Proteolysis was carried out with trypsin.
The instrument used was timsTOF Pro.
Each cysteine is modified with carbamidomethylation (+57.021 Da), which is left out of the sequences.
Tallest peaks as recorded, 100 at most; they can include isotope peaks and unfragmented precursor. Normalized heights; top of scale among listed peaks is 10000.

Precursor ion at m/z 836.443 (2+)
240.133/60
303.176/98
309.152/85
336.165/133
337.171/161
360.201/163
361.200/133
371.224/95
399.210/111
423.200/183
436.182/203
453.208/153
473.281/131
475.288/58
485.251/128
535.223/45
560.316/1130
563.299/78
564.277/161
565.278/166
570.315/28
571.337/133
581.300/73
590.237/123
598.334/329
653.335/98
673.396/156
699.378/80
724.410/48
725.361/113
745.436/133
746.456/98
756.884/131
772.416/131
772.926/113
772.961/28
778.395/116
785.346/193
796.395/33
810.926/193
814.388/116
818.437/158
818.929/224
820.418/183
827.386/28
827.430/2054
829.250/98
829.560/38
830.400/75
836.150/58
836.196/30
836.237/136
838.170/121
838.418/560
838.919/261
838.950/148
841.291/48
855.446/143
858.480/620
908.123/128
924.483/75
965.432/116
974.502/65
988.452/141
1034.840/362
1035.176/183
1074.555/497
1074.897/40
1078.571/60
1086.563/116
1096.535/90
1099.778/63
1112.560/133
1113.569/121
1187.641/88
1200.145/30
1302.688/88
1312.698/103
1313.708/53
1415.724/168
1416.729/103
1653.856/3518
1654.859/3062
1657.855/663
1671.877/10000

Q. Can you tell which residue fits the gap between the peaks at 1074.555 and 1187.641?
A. The gap is 113.086, which matches leucine or isoleucine (L/I), residue mass 113.084.

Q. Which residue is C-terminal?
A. Arginine, R.

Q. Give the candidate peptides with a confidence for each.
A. QKNNLTDNAISIGQR (0.99)

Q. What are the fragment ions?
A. 240.13 (b2-NH3); 303.18 (y2); 360.20 (y3); 473.28 (y4); 485.25 (b4); 560.32 (y5); 581.30 (b5-NH3); 598.33 (b5); 673.40 (y6); 699.38 (b6); 772.42 (y14^2); 796.40 (b7-H2O); 827.43 (precursor-H2O^2); 858.48 (y8); 1074.56 (y10); 1112.56 (b10); 1113.57 (b10 M+1); 1187.64 (y11); 1312.70 (b12); 1313.71 (b12 M+1); 1415.72 (y13); 1416.73 (y13 M+1); 1671.88 (precursor)

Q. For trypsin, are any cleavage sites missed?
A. Total missed: 1 (after K2).

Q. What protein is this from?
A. Peptidoglycan hydrolase (SAMN05444388_11381, A0A1M5UBY8), residues 280 to 294.

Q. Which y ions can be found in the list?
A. y2, y3, y4, y5, y6, y8, y10, y11, y13 and y14.